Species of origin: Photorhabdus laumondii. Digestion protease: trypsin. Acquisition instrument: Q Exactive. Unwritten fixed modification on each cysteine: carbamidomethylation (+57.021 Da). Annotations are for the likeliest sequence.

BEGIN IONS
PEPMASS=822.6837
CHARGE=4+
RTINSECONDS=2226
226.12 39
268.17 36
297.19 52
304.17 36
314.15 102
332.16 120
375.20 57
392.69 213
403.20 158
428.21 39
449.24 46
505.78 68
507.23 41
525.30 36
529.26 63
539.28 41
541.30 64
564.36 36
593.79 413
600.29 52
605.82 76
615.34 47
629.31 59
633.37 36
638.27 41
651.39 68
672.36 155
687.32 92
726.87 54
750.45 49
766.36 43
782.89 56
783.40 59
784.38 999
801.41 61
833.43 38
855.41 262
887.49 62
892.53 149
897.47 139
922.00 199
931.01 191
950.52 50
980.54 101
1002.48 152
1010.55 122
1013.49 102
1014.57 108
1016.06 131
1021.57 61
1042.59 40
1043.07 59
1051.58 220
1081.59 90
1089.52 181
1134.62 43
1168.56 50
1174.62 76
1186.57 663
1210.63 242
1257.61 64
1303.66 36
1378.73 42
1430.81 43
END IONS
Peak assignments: 226.12 -> PQ internal, 268.17 -> PVA internal, 297.19 -> PAK internal, 314.15 -> PSF-H2O internal, 332.16 -> PSF internal, 392.69 -> y8++, 403.20 -> APSF internal, 428.21 -> y9++, 449.24 -> b8++, 505.78 -> b9++, 507.23 -> PSAGGH internal, 525.30 -> b5-H2O+, 529.26 -> y5+, 539.28 -> PQIAE internal, 541.30 -> b10++, 564.36 -> PAKPVA internal, 593.79 -> y12++, 600.29 -> y6+, 605.82 -> b11++, 629.31 -> y13++, 672.36 -> b6+, 687.32 -> y7+, 766.36 -> y8-H2O+, 784.38 -> y8+, 855.41 -> y9+, 887.49 -> b17++, 897.47 -> b8+, 922.00 -> b18-H2O++, 931.01 -> b18++, 980.54 -> b19++, 1002.48 -> y10+, 1010.55 -> b9+, 1016.06 -> b20++, 1043.07 -> b21-NH3++, 1051.58 -> b21++, 1081.59 -> b10+, 1089.52 -> y11+, 1134.62 -> b23-H2O++, 1168.56 -> y12-H2O+, 1186.57 -> y12+, 1210.63 -> b11+, 1257.61 -> y13+, 1378.73 -> b13+
ID: ALKTEEPQIAEPAKPVASVAAPSFAPSAGGHMK, secure, 99%
Calculated monoisotopic mass: 3286.7020 Da | Mass error: +1.1 ppm | Intensity explained: 83% | Bond coverage: 18 of 32 | Observed mass: 3286.706 Da